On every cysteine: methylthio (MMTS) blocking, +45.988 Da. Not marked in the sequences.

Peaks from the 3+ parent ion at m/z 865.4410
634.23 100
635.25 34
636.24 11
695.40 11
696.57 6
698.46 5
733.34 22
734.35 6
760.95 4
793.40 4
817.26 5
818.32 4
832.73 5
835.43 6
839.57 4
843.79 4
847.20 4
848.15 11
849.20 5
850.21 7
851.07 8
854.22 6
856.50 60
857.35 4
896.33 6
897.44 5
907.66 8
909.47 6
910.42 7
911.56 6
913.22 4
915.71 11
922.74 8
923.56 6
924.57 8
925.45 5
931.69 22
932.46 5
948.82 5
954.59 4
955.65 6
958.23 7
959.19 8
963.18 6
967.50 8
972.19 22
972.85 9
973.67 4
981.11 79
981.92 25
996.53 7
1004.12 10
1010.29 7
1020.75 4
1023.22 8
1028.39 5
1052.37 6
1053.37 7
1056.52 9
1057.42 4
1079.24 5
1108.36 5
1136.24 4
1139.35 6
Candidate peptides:
1. SLKPDQQLITLFAENYVPVNCR (prob. 0.90)
Modified residues: only the fixed ones
Chemical formula: C115H184N30O34S2
Error: -0.8 ppm
Cleavages seen: 6 of 21
Protein: Uncharacterized protein (BEMITA_LOCUS1574, A0A9P0EZ61)
Location: 172-193
Taxon: Bemisia tabaci
Neutral mass: 2593.301 Da
Fragment ions:
634.23 100 y5
635.25 34 y5 M+1
636.24 11 ?
695.40 11 ?
696.57 6 ?
698.46 5 ?
733.34 22 y6
734.35 6 y6 M+1
760.95 4 ?
793.40 4 ?
817.26 5 ?
818.32 4 ?
832.73 5 ?
835.43 6 ?
839.57 4 ?
843.79 4 ?
847.20 4 ?
848.15 11 ?
849.20 5 ?
850.21 7 ?
851.07 8 ?
854.22 6 ?
856.50 60 ?
857.35 4 ?
896.33 6 y7
897.44 5 ?
907.66 8 ?
909.47 6 ?
910.42 7 b8
911.56 6 ?
913.22 4 ?
915.71 11 ?
922.74 8 ?
923.56 6 ?
924.57 8 ?
925.45 5 ?
931.69 22 b16++
932.46 5 ?
948.82 5 ?
954.59 4 ?
955.65 6 ?
958.23 7 ?
959.19 8 ?
963.18 6 ?
967.50 8 ?
972.19 22 b17-H2O++
972.85 9 ?
973.67 4 ?
981.11 79 b17++
981.92 25 ?
996.53 7 ?
1004.12 10 ?
1010.29 7 y8
1020.75 4 ?
1023.22 8 ?
1028.39 5 ?
1052.37 6 ?
1053.37 7 ?
1056.52 9 ?
1057.42 4 ?
1079.24 5 ?
1108.36 5 ?
1136.24 4 ?
1139.35 6 y9

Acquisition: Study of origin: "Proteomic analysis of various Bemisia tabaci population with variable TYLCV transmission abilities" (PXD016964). Species of origin: Bemisia tabaci. Sample details: material: whole adult insects; medium: cotton seedlings. Cleavage enzyme: trypsin. Instrument: LTQ Orbitrap Velos. Expect fragment mass errors of up to 0.5 m/z.